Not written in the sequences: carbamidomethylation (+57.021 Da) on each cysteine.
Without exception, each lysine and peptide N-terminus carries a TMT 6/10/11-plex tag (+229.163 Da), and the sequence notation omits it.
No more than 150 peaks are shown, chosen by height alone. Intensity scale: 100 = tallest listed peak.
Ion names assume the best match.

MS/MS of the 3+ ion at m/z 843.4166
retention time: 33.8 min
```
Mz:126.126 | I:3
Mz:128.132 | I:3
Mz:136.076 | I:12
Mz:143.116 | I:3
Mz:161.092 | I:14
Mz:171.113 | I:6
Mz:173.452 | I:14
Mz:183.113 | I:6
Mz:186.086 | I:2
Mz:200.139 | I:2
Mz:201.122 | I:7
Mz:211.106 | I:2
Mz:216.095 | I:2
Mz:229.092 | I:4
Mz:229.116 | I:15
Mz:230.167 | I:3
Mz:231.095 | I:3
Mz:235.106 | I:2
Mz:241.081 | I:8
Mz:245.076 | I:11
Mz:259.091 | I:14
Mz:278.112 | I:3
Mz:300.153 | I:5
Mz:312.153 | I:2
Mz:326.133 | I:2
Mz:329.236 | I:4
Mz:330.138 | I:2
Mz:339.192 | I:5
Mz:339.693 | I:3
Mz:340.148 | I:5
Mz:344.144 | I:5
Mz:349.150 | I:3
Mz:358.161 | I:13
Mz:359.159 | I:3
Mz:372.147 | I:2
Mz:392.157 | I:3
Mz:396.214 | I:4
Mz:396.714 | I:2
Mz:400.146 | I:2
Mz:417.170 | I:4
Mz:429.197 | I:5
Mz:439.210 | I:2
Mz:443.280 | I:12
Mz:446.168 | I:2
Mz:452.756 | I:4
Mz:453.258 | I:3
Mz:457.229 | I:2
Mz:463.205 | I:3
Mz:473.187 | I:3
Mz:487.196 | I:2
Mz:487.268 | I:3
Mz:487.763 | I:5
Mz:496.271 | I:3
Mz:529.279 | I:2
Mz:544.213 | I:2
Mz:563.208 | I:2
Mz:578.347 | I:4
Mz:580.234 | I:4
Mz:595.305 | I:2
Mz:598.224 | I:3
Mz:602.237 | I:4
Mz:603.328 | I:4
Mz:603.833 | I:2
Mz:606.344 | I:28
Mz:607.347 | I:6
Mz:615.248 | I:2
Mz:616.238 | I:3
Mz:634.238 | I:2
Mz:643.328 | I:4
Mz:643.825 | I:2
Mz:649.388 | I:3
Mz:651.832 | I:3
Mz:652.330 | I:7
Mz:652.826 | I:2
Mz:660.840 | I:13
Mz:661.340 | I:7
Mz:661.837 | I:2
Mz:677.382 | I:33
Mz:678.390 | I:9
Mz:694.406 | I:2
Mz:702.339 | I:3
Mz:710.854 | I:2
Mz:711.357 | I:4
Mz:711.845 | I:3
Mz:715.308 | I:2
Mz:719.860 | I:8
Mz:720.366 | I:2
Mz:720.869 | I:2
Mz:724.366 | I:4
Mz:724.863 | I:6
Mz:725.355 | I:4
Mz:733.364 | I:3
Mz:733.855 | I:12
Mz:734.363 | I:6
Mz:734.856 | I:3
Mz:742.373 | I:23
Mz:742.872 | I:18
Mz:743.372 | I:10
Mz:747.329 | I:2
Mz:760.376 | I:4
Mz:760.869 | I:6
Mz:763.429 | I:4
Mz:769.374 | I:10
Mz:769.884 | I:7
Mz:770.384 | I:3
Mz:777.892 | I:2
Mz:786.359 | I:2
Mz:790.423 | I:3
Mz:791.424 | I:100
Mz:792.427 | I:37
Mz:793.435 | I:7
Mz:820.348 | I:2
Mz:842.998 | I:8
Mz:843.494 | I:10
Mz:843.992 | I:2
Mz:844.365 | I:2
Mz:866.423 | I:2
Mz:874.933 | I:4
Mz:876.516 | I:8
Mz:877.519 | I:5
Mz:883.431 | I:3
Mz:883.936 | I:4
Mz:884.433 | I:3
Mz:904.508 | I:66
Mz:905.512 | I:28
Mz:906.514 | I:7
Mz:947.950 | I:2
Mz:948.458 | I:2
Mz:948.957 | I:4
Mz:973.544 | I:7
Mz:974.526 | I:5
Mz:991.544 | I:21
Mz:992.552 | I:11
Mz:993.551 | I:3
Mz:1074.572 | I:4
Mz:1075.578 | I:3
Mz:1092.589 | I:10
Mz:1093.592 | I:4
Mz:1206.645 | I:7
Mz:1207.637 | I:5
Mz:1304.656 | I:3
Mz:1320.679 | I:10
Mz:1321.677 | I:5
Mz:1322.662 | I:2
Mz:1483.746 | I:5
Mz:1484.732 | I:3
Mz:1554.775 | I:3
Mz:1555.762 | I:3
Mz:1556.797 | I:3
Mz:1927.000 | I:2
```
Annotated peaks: {"161.092": "y2 +AA", "329.236": "b1 +V", "443.280": "b2 +N", "606.344": "b3 +Y", "677.382": "b4 +A", "791.424": "b5 +N", "904.508": "b6 +I", "991.544": "b7 +S", "1092.589": "b8 +T", "1320.679": "b10 +NN", "1483.746": "b11 +Y", "1554.775": "b12 +A", "1074.572": "b8-H2O", "578.347": "a3", "649.388": "a4", "763.429": "a5", "876.516": "a6", "143.116": "int VA-CO", "171.113": "int VA", "183.113": "int IS-H2O", "186.086": "int AN", "201.122": "int IS", "229.092": "int NN", "229.116": "int LD", "231.095": "int EE-CO", "235.106": "int YA", "241.081": "int EE-H2O", "245.076": "int DE", "259.091": "int EE", "278.112": "int NY", "300.153": "int ALD", "326.133": "int DEV-H2O", "330.138": "int TNN", "340.148": "int LDE-H2O", "344.144": "int DEV", "349.150": "int NYA", "358.161": "int LDE", "392.157": "int NNY", "417.170": "int STNN", "429.197": "int ALDE", "457.229": "int LDEV", "473.187": "int DEVE", "136.076": "imm Y", "126.126": "tag reporter", "128.132": "tag reporter", "607.347": "b3 13C", "678.390": "b4 13C", "792.427": "b5 13C", "793.435": "b5 13C2", "877.519": "a6 13C", "905.512": "b6 13C", "906.514": "b6 13C2", "992.552": "b7 13C", "993.551": "b7 13C2", "1075.578": "b8-H2O 13C", "1093.592": "b8 13C", "1321.677": "b10 13C"}
Potential peptides: {"VNYANISTNNYALDEVEEVAA": "near certain"}
Modifications: only the fixed ones
Monoisotopic mass: 2527.2281 Da
Matched intensity: 61%
Bonds covered: 12 of 20
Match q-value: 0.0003
Neutral mass: 2527.228 Da
Order not fixed by the main ion series: L13-V19

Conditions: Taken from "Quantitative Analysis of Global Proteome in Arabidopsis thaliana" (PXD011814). Taxonomy: Arabidopsis thaliana. Quantitative proteomics of Arabidopsis thaliana seedlings comparing the gr1 mutant with wild type. Samples were TMT 6-plex labelled, pooled and fractionated by high pH reverse-phase HPLC, so each run is one fraction of the mixed sample. Conditions of this sample: material: seedling. Protein digestion was performed with trypsin. Acquisition: HCD on Q Exactive.